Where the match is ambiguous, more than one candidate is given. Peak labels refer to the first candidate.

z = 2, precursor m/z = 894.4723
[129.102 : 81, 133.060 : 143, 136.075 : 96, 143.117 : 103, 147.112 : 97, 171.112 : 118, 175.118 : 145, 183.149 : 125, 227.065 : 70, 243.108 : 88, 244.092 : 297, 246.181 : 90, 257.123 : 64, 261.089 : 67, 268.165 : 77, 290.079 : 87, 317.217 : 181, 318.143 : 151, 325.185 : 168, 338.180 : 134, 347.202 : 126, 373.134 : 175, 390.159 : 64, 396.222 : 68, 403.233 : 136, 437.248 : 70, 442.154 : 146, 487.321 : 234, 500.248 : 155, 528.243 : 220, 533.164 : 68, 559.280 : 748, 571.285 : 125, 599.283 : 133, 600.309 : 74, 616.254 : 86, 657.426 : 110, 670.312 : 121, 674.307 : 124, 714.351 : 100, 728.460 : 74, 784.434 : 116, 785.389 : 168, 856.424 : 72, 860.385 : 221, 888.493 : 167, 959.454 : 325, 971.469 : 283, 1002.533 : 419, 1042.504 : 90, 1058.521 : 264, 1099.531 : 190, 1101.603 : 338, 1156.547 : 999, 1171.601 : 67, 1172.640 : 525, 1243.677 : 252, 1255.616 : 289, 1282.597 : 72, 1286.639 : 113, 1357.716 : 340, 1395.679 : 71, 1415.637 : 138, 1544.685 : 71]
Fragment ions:
  147.112 y1 +K
  246.181 y2 +V
  317.217 y3 +A
  487.321 y5 +GI
  657.426 y7 +GI
  728.460 y8 +A
  888.493 y9 +C[+57.0215]
  1002.533 y10 +N
  1101.603 y11 +V
  1172.640 y12 +A
  1243.677 y13 +A
  1357.716 y14 +N
  784.434 y16^2+ +PL
  318.143 b3 +YGP
  129.102 y1-H2O
  528.243 b5-NH3
  599.283 b6-NH3
  670.312 b7-NH3
  257.123 int(NAA)
  268.165 int(GPL)
  325.185 int(PLN)
  396.222 int(PLNA)
  136.075 imm(Y)
Best candidate: YGPLNAAVNC[+57.0215]AGIGIAVK
How sure: very strong
Theoretical neutral mass: 1786.9400 Da | Mass error: -5.6 ppm | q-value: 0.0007 | From protein: 3-hydroxyacyl-CoA dehydrogenase type-2 (LOC116304314, A0A6P8ISE0) | Neutral mass: 1786.930 Da | Stretches of unproven order: Y1-G2, G12-I13, G14-I15

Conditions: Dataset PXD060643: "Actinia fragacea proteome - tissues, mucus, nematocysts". This one is from Actinia fragacea. The sample: extract: SDT buffer protein extract, trypsin digest. Digestion of the proteins employed trypsin. Fragment spectra were generated by HCD and measured on Q Exactive HF.